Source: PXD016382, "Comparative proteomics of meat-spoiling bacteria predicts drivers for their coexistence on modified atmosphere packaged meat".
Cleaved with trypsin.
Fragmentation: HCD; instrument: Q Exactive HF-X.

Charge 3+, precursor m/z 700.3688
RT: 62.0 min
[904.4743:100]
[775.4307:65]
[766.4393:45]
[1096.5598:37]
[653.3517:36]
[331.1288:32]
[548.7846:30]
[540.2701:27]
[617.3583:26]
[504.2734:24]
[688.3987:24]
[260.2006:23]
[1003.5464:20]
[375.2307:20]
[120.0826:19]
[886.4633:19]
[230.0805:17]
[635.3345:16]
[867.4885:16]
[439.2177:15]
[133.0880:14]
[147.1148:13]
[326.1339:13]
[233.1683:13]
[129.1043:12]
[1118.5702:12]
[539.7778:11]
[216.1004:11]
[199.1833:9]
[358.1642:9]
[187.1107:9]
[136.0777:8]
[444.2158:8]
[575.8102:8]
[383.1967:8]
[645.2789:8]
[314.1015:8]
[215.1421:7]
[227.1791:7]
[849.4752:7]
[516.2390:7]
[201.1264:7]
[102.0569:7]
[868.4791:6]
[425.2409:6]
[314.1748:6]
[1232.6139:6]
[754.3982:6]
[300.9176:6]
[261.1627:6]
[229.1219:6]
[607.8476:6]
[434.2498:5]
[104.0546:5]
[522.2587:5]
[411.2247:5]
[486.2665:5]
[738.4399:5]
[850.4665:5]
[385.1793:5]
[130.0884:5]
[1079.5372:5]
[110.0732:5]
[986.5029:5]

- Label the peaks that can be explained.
  - 147.11: y(1) +K
- 260.20: y(2) +L
- 375.23: y(3) +D
- 504.27: y(4) +E
- 617.36: y(5) +L
- 688.40: y(6) +A
- 775.43: y(7) +S
- 904.47: y(8) +E
- 1003.55: y(9) +V
- 1118.57: y(10) +D
- 1232.61: y(11) +N
- 326.13: b(3) +MGH
- 439.22: b(4) +I
- 540.27: b(5) +T
- 653.35: b(6) +L
- 766.44: b(7) +L
- 867.49: b(8) +T
- 434.25: b(8)^2+
- 1096.56: b(10) +ND
- 548.78: b(10)^2+
- 129.10: y(1)-H2O
- 130.09: y(1)-NH3
- 486.27: y(4)-H2O
- 886.46: y(8)-H2O
- 522.26: b(5)-H2O
- 849.48: b(8)-H2O
- 425.24: b(8)-H2O^2+
- 1079.54: b(10)-NH3
- 539.78: b(10)-H2O^2+
- 411.22: a(4)
- 738.44: a(7)
- 199.18: internal LL-CO
- 201.13: internal VE-CO
- 215.14: internal IT
- 216.10: internal TN
- 227.18: internal LL
- 229.12: internal VE
- 230.08: internal ND
- 314.17: internal ALE
- 331.13: internal TND
- 358.16: internal LED
- 444.22: internal LTND
- 102.06: Imm-E
- 104.05: Imm-M
- 110.07: Imm-H

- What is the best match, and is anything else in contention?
  MGHITLLTNDVESALEDLK
P(correct): 99%

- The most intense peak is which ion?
  The peak at m/z 904.4743 is y(8): the last 8 residues (ESALEDLK), charge 1+.

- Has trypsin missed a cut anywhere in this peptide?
  Zero missed sites.